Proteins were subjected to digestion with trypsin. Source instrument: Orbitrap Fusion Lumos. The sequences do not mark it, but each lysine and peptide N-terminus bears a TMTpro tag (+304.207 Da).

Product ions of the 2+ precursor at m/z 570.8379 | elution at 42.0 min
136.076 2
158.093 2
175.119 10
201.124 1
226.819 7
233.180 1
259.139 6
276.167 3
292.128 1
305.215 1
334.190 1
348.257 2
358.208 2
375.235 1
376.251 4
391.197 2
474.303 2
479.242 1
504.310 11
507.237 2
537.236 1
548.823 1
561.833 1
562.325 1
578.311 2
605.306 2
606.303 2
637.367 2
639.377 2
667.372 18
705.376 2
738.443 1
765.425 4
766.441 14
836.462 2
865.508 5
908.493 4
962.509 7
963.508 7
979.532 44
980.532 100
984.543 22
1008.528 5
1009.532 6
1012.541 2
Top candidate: AQYVVTR - 99%
Modifications: only the fixed ones | Formula: C45[13C]7H86N12[15N]2O14 | Calculated mass: 1139.6623 Da | Explained intensity: 30% | Backbone bonds with an ion: 6 of 6 | Neutral mass: 1139.661 Da | Order not fixed by the main ion series: none
Peak assignments: 136.076 Imm-Y; 158.093 y1-17; 175.119 y1; 259.139 y2-17; 276.167 y2; 305.215 whole tag; 348.257 a1; 358.208 y3-17; 375.235 y3; 376.251 b1; 391.197 internal QYV; 474.303 y4; 504.310 b2; 561.833 precursor-18^2; 562.325 precursor-17^2; 637.367 y5; 639.377 a3; 667.372 b3; 738.443 a4; 765.425 y6; 766.441 b4; 865.508 b5